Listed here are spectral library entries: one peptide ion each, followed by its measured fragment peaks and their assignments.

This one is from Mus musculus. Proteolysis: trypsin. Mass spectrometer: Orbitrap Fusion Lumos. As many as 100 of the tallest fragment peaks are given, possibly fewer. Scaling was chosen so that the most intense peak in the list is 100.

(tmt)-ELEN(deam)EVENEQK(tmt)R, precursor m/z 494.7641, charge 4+
102.055 : 16 imm. E
167.082 : 2
173.150 : 2
175.119 : 7 y1
176.160 : 2
178.323 : 9
181.061 : 3
183.113 : 5
185.056 : 3
195.076 : 2
199.071 : 2
201.123 : 4 internal EV-CO
216.042 : 2
217.082 : 4 internal EN(deam)-CO
226.082 : 2 internal EN-H2O
227.066 : 4 internal EN(deam)-H2O
229.118 : 2 internal EV
230.170 : 21 intact tag
239.114 : 2
240.098 : 5
244.093 : 2 internal EN
245.077 : 9 internal EN(deam)
266.692 : 2 y2++
280.129 : 2
288.203 : 3
310.103 : 2
313.244 : 3
330.270 : 2
330.721 : 9 y3++
331.218 : 6 a1
338.098 : 2
344.250 : 2
358.229 : 3
358.247 : 6
359.213 : 37 b1
365.829 : 3
376.275 : 7
386.237 : 2 y4-H2O++
391.161 : 1
395.243 : 5 y4++
399.137 : 2
431.729 : 2
440.735 : 3
443.751 : 4 y5-NH3++
444.302 : 10 a2
451.763 : 2
452.264 : 35 y5++
454.286 : 3 b2-H2O
457.748 : 2
457.935 : 12
467.948 : 4
471.293 : 2
472.297 : 53 b2
477.001 : 2
479.761 : 5
480.801 : 7
485.770 : 5
486.272 : 6
487.309 : 2
505.318 : 4
507.780 : 21 y6-H2O++
515.350 : 3 y2-NH3
516.284 : 4
516.785 : 100 y6++
522.269 : 2
544.283 : 4
548.309 : 2
565.818 : 2
566.319 : 67 y7++
571.244 : 2
573.345 : 7 a3
601.339 : 34 b3
619.342 : 3
620.345 : 4
621.835 : 18 y8-H2O++
626.373 : 2
630.841 : 21 y8++
643.409 : 2 y3-NH3
648.348 : 2
650.328 : 2
679.845 : 2 y9-NH3++
681.341 : 2
687.853 : 2
688.354 : 28 y9++
698.356 : 5 b4-H2O
701.338 : 3
715.366 : 2
716.366 : 54 b4
732.426 : 2
733.429 : 4
799.403 : 2
817.413 : 7 a5
827.398 : 5 b5-H2O
845.408 : 31 b5
874.437 : 2
875.436 : 5
877.446 : 3
886.497 : 2 y5-NH3
974.503 : 3
976.514 : 3
Certainty: 99%

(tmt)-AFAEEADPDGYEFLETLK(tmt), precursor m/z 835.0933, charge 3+
102.055 : 3 imm. E
120.081 : 15 imm. F
136.076 : 21 imm. Y
138.055 : 2
169.097 : 2
175.119 : 3
176.160 : 2
178.324 : 20
183.149 : 2
185.092 : 3 internal DP-CO
186.076 : 2
193.097 : 5 internal GY-CO
201.123 : 3
204.087 : 2
211.144 : 3
213.087 : 15 internal DP
215.139 : 3 internal TL
221.092 : 3 internal GY
230.170 : 29 intact tag
233.165 : 7 internal FL-CO
243.134 : 4 internal LE
248.181 : 2
249.123 : 3 internal EF-CO
250.118 : 2
259.092 : 2 internal EE
261.160 : 2 internal FL
270.108 : 18 internal PDG
273.212 : 2 a1
277.118 : 3 internal EF
288.119 : 4
293.113 : 4 internal YE
301.207 : 6 b1
326.170 : 2
328.114 : 2 internal DPD
350.134 : 2 internal GYE
376.276 : 82 y1
382.172 : 6
385.135 : 2 internal DPDG
387.166 : 8
389.203 : 2
405.176 : 13
420.280 : 2 a2
424.721 : 2
433.172 : 4 internal PDGY
447.313 : 3
448.276 : 10 b2
472.297 : 3
479.224 : 7
489.359 : 33 y2
519.312 : 9 b3
534.220 : 2
544.204 : 2
561.355 : 3
562.214 : 10 internal PDGYE
590.407 : 35 y3
592.309 : 4
602.443 : 3
616.784 : 7
618.376 : 9
619.363 : 3
620.361 : 3 a4
635.360 : 7
648.355 : 14 b4
657.449 : 4
701.438 : 10 y4-H2O
704.400 : 6
715.335 : 2
719.449 : 34 y4
720.404 : 2
734.444 : 2
748.443 : 8
749.403 : 3 a5
761.915 : 2
763.417 : 2
765.444 : 7
777.397 : 18 b5
794.420 : 2
814.524 : 2 y5-H2O
817.467 : 2
820.439 : 2 a6
826.437 : 2
830.422 : 2 b6-H2O
832.532 : 14 y5
847.514 : 3
848.433 : 17 b6
865.460 : 2
939.315 : 2
945.449 : 10 b7-H2O
962.456 : 2
963.460 : 100 b7
965.523 : 8
979.599 : 9 y6
1078.604 : 3
1090.641 : 2 y7-H2O
1108.643 : 5 y7
1175.537 : 6 b9
1232.558 : 13 b10
1395.618 : 2 b11
1524.661 : 2 b12
1525.666 : 3 b12 M+1
Certainty: 99%